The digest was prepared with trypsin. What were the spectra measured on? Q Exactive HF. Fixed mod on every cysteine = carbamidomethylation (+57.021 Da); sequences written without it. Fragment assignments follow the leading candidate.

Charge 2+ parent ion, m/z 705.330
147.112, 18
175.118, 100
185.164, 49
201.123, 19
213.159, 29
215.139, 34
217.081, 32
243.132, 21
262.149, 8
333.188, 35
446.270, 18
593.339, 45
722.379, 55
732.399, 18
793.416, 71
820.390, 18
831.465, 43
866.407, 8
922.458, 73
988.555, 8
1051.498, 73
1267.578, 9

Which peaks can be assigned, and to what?
175.118,y1
217.081,internal SE
262.149,y2
333.188,y3
446.270,y4
593.339,y5
722.379,y6
793.416,y7
922.458,y8
1051.498,y9
1267.578,y11

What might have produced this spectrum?
AASEEEAEFLASR (confidence 99%)

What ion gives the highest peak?
What appears at m/z 175.118 is y1, namely the last residue (R), charge 1+.

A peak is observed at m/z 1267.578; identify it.
The signal at m/z 1267.578 is annotated y11: the last 11 residues (SEEEAEFLASR), charge 1+.